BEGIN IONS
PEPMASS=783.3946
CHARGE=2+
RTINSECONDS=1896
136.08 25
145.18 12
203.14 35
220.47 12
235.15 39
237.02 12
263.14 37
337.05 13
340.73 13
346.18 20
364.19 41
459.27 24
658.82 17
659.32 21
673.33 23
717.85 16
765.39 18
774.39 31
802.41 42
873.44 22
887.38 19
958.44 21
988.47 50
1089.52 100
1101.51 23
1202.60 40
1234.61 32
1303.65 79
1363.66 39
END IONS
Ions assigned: 203.14 y2; 802.41 y8; 873.44 y9; 988.47 y10; 1089.52 y11; 1202.60 y12; 1303.65 y13; 263.14 b2; 364.19 b3; 1234.61 b12; 1363.66 b13; 717.85 b14++; 346.18 b3-H2O; 459.27 b4-H2O; 673.33 b13-H2O++; 235.15 a2; 774.39 parent-H2O++; 136.08 Imm-Y
Proposed peptide: VYTLTDAGRGEAEAL - confident
Modified residues: none
Molecular formula: C67H108N18O25
Theoretical neutral mass: 1564.7733 Da
Error: +0.9 ppm
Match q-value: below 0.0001
Measured neutral mass: 1564.775 Da
Peptide ends: one end was not made by the enzyme
Residues whose order the peaks leave open: V1-Y2, G8-A12

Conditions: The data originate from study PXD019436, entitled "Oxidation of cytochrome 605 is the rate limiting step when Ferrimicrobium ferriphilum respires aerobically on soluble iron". Organism(s): Ferrimicrobium acidiphilum DSM 19497. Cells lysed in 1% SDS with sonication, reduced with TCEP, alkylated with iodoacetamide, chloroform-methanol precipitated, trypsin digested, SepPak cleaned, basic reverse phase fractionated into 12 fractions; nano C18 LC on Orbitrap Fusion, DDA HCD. Sample details: strain: DSM 19497; material: cells. The peptides result from digestion with trypsin. Peptides were fragmented with HCD and the spectra were recorded on Orbitrap Fusion.